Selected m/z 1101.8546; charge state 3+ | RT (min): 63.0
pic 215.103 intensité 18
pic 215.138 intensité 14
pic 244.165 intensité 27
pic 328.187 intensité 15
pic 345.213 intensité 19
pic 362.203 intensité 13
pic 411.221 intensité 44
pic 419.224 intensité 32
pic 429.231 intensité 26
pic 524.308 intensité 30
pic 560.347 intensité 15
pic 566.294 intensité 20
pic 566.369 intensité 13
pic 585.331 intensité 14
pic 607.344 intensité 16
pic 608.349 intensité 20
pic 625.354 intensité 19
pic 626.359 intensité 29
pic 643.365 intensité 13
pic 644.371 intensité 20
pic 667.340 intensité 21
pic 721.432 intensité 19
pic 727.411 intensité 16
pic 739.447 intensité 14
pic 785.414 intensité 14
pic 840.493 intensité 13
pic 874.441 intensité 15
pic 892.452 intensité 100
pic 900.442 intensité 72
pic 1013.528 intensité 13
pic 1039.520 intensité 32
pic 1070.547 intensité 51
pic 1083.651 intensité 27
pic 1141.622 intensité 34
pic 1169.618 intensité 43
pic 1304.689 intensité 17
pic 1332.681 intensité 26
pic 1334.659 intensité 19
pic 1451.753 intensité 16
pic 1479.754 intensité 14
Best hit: ISRVEAEDLGVYYC[+57.0215]WQGTHFPQTFGGGTK
Probability correct: 99%
Monoisotopic mass: 3302.5455 Da
Intensity explained: 54%
Bonds covered: 14 of 28
Residues whose order the peaks leave open: I1-E5, A6-E7, Y13-Q16, G17-H19, P21-Q22, G26-K29
Fragment annotation:
362.203,y4+
419.224,y5+
566.294,y6+
585.331,b5+
667.340,y7+
785.414,b7+
874.441,y9-H2O+
892.452,y9+
900.442,b8+
1013.528,b9+
1039.520,y10+
1070.547,b10+
1141.622,a11+
1169.618,b11+
1304.689,a12+
1332.681,b12+
1334.659,y13+

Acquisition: The peptides come from proteins digested with trypsin. The mass spectrometer used was Q Exactive, with HCD as the fragmentation method.